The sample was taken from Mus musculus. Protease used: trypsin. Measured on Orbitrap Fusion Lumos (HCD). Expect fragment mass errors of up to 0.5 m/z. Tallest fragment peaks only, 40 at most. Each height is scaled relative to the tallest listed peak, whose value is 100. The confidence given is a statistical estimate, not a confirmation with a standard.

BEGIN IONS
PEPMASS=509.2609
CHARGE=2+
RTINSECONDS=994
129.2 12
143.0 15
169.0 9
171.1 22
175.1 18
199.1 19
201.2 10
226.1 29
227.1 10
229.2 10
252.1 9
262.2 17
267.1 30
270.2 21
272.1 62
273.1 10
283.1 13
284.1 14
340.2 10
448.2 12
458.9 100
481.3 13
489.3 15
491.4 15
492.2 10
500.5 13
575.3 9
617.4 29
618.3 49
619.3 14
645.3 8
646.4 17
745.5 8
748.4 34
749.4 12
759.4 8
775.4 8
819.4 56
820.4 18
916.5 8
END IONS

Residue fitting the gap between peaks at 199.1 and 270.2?
Gap 71.1: alanine (A), residue mass 71.0.

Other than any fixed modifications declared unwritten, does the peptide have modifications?
No modifications to list.

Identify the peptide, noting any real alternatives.
TPAMQQVSR
How sure: firm

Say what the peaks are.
{"y1": 175.1, "y2": 262.2, "y4": 489.3, "y5": 617.4, "y6": 748.4, "y7": 819.4, "y8": 916.5, "y8²⁺": 458.9, "b2": 199.1, "b3": 270.2, "b3-H2O": 252.1, "a2": 171.1, "precursor-H2O²⁺": 500.5, "y6 iso1": 749.4, "y7 iso1": 820.4}

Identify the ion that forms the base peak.
The peak at m/z 458.9 is assigned to y8²⁺, which represents the last 8 residues (PAMQQVSR), charge 2+.

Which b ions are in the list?
b2 and b3.